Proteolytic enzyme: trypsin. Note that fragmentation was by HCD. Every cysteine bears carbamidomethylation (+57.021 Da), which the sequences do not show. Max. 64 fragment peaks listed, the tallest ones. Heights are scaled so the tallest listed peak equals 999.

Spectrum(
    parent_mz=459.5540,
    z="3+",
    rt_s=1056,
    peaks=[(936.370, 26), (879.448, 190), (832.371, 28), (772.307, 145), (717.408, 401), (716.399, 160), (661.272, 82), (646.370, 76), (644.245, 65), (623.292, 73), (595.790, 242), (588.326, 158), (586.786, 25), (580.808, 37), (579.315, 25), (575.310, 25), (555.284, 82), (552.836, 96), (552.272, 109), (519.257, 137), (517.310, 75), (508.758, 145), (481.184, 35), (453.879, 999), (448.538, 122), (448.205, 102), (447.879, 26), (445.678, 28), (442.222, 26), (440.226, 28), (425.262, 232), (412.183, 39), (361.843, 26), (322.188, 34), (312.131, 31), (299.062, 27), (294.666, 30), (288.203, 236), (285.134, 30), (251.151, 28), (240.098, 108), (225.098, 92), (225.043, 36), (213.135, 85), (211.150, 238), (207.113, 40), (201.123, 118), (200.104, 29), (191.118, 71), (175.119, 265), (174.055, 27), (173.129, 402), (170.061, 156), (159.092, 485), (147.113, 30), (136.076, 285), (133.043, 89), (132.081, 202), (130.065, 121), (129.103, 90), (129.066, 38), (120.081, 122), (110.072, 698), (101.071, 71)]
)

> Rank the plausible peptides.
WSSHYQYHLR
Reliability: confident

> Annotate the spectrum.
453.879 -> precursor-NH3³⁺, 110.072 -> imm. H, 159.092 -> imm. W, 136.076 -> imm. Y, 175.119 -> y1, 595.790 -> y9²⁺, 288.203 -> y2, 425.262 -> y3, 879.448 -> y6, 588.326 -> y4, 772.307 -> b6-NH3, 508.758 -> y7²⁺, 552.272 -> y8²⁺, 225.098 -> int. SH, 213.135 -> y3²⁺, 661.272 -> b5, 101.071 -> imm. Q, 312.131 -> int. SSH, 294.666 -> y4²⁺, 440.226 -> y6²⁺, 251.151 -> int. HL, 586.786 -> y9-H2O²⁺

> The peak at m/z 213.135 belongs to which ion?
m/z 213.135 is labelled y3²⁺, which refers to the last 3 residues (HLR), charge 2+.

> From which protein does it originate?
Zinc finger protein 628 (ZNF628, Q5EBL2), residues 131 to 140.